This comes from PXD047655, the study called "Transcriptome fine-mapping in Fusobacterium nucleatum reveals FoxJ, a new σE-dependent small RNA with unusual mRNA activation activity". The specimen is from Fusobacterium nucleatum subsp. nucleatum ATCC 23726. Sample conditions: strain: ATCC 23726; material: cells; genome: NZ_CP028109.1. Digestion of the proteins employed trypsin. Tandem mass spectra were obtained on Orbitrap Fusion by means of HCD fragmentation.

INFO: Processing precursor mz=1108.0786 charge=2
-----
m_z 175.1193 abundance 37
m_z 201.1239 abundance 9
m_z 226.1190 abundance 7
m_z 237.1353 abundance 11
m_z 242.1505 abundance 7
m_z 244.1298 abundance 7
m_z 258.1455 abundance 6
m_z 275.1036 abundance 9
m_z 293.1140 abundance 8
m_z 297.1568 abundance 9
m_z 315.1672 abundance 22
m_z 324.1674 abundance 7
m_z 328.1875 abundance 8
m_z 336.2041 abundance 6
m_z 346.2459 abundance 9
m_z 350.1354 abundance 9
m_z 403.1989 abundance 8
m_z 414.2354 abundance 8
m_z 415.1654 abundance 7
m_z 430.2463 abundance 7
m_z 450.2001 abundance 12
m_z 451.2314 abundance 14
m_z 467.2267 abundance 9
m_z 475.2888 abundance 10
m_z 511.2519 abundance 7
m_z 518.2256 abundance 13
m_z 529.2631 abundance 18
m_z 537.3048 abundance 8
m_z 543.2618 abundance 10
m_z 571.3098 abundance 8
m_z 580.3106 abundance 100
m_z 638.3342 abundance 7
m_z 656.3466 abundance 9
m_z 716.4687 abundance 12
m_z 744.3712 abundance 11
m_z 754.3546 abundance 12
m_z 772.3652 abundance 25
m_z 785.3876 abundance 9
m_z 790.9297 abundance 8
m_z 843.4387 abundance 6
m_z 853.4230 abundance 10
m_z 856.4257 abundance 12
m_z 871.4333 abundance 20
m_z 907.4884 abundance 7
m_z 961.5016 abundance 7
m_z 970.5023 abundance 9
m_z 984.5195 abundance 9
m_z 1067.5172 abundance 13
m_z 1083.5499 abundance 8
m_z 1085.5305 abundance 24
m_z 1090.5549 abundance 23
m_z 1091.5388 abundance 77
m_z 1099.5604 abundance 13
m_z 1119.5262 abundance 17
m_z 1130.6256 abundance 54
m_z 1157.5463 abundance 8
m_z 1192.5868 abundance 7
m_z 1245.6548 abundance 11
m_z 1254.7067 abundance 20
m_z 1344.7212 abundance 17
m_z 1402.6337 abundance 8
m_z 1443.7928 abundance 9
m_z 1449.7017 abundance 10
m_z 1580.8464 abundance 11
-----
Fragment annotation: y3 346.25, y4 475.29, y6 716.47, y10 1130.63, y11 1245.65, y12 1344.72, y13 1443.79, y14 1580.85, y14^2 790.93, b2 293.11, b3 350.14, b7 772.37, b8 871.43, b9 970.50, b10 1085.53, b2-H2O 275.10, b5-H2O 518.23, b7-H2O 754.35, b8-H2O 853.42, b10-H2O 1067.52, a7 744.37, a8 843.44, p-NH3^2 1099.56, GVS-H2O internal 226.12, GVS internal 244.13, ADK internal 315.17, SVH internal 324.17, VHV internal 336.20, DPMA internal 415.17, HVVD internal 451.23, PMADK internal 543.26, PMADKI internal 656.35
Proposed peptides:
1) EYGVSVHVVDPMADKIEAKK (prob. 99%)
Modifications: none | Molecular formula: C98H159N25O31S | Calculated monoisotopic mass: 2214.1355 Da | Mass error: +3.2 ppm | Bonds covered: 10 of 19 | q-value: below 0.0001 | Protein match: Nucleotide sugar dehydrogenase (wbtE, D5RFH2) | Protein's organism: Fusobacterium nucleatum | Observed mass: 2214.143 Da | Residues the ladder does not order: E1-Y2, V4-V6, P11-D14, K15-I16, A18-K20